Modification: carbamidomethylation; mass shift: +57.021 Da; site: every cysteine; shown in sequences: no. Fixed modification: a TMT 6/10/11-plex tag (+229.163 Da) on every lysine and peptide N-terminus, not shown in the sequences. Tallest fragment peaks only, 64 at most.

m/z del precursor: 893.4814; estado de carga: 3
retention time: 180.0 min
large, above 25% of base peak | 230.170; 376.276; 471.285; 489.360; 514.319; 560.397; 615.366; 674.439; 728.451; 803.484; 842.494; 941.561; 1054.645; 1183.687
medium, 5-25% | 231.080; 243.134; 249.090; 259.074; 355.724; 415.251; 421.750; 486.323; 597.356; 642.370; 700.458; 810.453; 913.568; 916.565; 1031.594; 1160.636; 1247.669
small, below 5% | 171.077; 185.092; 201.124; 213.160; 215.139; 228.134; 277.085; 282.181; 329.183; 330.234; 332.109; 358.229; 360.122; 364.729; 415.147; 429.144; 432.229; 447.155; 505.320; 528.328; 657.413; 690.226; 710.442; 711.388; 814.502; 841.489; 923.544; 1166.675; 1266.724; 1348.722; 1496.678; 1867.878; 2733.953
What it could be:
#1 GAGVTLNVLEM(ox)TSEDLENALK | 99%
Modifications: oxidation on M11 | Monoisotopic mass: 2677.4250 Da | Error: -1.0 ppm | Matched intensity: 85% | Bonds covered: 19 of 20 | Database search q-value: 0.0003 | Residues the ladder does not order: G1-A2
Peak assignments:
* 201.124 = int VT
* 213.160 = int VL
* 215.139 = int TL
* 228.134 = int LN
* 230.170 = intact tag
* 231.080 = int M(ox)T-H2O
* 243.134 = int LE
* 249.090 = int M(ox)T
* 259.074 = int EM(ox)-H2O
* 277.085 = int EM(ox)
* 329.183 = int TLN
* 330.234 = a2
* 332.109 = int SED
* 358.229 = b2
* 376.276 = y1
* 415.251 = b3
* 486.323 = a4
* 489.360 = y2
* 514.319 = b4
* 560.397 = y3
* 597.356 = b5-H2O
* 615.366 = b5
* 657.413 = y4-NH3
* 674.439 = y4
* 700.458 = a6
* 710.442 = b6-H2O
* 728.451 = b6
* 803.484 = y5
* 814.502 = a7
* 842.494 = b7
* 913.568 = a8
* 916.565 = y6
* 923.544 = b8-H2O
* 941.561 = b8
* 1031.594 = y7
* 1054.645 = b9
* 1160.636 = y8
* 1183.687 = b10
* 1247.669 = y9
* 1266.724 = b11-CH4SO
* 1348.722 = y10

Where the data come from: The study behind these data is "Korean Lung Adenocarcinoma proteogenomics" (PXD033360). Taxonomy: Homo sapiens. Digestion protease: trypsin. Run on Q Exactive, fragmented with HCD.